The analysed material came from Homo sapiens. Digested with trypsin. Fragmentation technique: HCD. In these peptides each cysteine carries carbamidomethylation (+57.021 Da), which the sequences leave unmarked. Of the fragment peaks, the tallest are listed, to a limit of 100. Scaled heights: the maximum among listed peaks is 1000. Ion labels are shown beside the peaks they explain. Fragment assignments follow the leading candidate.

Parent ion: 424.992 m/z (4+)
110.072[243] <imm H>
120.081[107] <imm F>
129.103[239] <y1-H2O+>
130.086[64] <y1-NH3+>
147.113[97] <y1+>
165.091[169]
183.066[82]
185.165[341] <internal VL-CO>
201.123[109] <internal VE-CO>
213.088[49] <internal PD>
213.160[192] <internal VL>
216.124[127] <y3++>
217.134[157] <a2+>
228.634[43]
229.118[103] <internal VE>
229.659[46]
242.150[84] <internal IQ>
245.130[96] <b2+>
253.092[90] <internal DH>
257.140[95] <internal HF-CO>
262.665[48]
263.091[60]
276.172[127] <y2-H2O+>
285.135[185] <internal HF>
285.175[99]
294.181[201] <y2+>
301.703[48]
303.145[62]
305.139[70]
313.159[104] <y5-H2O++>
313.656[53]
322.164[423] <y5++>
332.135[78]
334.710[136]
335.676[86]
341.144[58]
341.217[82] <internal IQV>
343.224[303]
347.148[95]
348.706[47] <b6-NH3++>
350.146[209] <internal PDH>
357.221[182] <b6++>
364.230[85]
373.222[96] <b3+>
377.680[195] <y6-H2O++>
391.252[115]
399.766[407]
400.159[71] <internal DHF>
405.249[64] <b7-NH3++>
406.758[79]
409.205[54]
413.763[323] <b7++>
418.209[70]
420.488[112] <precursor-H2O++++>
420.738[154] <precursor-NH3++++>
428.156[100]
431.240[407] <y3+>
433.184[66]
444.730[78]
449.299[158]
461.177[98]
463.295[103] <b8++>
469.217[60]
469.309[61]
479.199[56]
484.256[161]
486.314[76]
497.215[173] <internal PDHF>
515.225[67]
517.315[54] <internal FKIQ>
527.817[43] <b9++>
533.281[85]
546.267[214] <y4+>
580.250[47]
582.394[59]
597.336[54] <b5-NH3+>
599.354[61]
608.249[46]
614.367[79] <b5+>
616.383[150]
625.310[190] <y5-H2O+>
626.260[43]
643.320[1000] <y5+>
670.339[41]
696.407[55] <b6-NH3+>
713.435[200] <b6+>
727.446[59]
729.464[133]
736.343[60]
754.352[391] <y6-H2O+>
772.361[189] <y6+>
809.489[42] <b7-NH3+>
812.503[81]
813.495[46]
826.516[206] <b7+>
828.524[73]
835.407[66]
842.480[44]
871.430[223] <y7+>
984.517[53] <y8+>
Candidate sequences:
- PFKIQVLVEPDHFK, almost certain
Matched intensity: 66%; Cleavages seen: 11 of 13; Protein: Galectin-3 (LGALS3, P17931); Organism: Homo sapiens; Residues the ladder does not order: P1-F2, I4-Q5